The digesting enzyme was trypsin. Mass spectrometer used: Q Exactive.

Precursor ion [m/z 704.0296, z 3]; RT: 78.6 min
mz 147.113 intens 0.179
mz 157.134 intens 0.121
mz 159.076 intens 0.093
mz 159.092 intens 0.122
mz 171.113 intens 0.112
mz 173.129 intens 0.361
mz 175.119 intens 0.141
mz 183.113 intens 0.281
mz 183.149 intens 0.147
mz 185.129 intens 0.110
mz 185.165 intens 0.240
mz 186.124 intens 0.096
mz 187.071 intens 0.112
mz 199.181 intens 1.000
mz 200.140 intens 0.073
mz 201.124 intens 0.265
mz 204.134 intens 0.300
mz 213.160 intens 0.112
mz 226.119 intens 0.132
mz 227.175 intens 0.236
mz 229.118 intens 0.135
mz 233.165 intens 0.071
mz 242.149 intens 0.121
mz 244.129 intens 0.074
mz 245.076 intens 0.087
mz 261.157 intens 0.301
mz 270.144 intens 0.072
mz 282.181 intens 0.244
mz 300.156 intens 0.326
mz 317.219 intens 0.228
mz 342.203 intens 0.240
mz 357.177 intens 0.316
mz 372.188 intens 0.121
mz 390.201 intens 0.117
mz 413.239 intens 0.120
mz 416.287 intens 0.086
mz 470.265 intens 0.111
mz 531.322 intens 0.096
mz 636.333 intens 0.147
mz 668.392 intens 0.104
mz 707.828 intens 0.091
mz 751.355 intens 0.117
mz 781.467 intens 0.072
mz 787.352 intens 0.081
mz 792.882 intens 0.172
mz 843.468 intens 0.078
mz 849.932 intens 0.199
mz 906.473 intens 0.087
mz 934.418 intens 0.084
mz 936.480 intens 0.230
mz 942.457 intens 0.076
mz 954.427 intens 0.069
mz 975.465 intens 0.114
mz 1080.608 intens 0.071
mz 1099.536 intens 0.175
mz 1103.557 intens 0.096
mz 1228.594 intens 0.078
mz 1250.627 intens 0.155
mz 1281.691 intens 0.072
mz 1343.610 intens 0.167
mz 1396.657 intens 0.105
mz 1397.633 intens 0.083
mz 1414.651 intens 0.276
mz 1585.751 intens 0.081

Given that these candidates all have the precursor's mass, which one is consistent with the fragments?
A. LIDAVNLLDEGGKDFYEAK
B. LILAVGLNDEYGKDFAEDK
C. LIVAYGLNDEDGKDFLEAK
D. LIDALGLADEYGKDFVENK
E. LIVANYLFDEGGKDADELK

Answer: D
Matched b and y ion counts: 5 for A, 3 for B, 3 for C, 16 for D and 3 for E.

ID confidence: 99%
Ions assigned:
| m/z | ion |
|---|---|
| 199.181 | a2 |
| 300.156 | int. IDA |
| 357.177 | int. DALG |
| 261.157 | y2 |
| 1414.651 | y12 |
| 342.203 | b3 |
| 227.175 | b2 |
| 936.480 | y8 |
| 147.113 | y1 |
| 1099.536 | y9 |
| 792.882 | y14++ |
| 1343.610 | y11 |
| 636.333 | y5 |
| 229.118 | int. ID |
| 157.134 | int. AL-CO |
| 372.188 | y3-H2O |
| 242.149 | int. ALG |
| 413.239 | b4 |
| 751.355 | y6 |
| 390.201 | y3 |
| 171.113 | int. LG |
| 187.071 | int. DA |
| 185.129 | int. AL |
| 186.124 | int. GK |
| 159.076 | int. DA-CO |
| 707.828 | y12++ |
| 245.076 | int. DE |
| 1397.633 | y12-NH3 |
| 1228.594 | y10 |
| 942.457 | y17++ |
| 244.129 | y2-NH3 |
Likely interfering peptide: VTVIFSTIFKDDDDVVIGK, charge 3, m/z 704.38; its peaks: b2 201.124, y2 204.134, y3 317.219, y4 416.287, y9 975.465, y10 1103.557, y11 1250.627